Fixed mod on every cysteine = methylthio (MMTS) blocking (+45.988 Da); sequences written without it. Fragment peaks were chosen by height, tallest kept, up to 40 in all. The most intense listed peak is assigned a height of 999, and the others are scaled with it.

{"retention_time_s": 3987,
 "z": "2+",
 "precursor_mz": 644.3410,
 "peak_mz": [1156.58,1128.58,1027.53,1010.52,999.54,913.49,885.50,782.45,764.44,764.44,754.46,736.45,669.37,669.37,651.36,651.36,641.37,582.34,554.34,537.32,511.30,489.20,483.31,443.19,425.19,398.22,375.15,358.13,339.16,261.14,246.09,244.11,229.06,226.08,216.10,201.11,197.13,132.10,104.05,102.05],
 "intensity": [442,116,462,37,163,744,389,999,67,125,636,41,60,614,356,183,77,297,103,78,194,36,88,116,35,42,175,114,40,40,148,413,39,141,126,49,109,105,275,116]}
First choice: RSPGLASIMNEI
Confidence in the match: 0.99
Not ruled out: none in contention
Calculated monoisotopic mass: 1286.6653 Da | Precursor error: +1.7 ppm | Share of listed intensity explained: 77% | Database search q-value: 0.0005 | Protein match: Vitellogenin (AOXY_G13921, A0AAD8D8W9) | Location: 1480-1491 | Neutral mass: 1286.667 Da | Peptide ends: one end was not made by the enzyme | Order not shown by the fragments: R1-G4
Interpreted peaks:
102.05 → Imm-E
104.05 → Imm-M
132.10 → y1
246.09 → internal MN
261.14 → y2
398.22 → b4
483.31 → a5
489.20 → y4-NH3
511.30 → b5
554.34 → a6
582.34 → b6
641.37 → a7
651.36 → b7-H2O
669.37 → b7
754.46 → a8
764.44 → b8-H2O
782.45 → b8
885.50 → a9
913.49 → b9
999.54 → a10
1010.52 → b10-NH3
1027.53 → b10
1128.58 → a11
1156.58 → b11

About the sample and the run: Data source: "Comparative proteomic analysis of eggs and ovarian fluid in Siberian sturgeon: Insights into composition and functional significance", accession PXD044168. In terms of species, the sample is from Acipenser baerii. Digestion of the proteins employed trypsin. Measurements were performed with Orbitrap Exploris 480 as the instrument.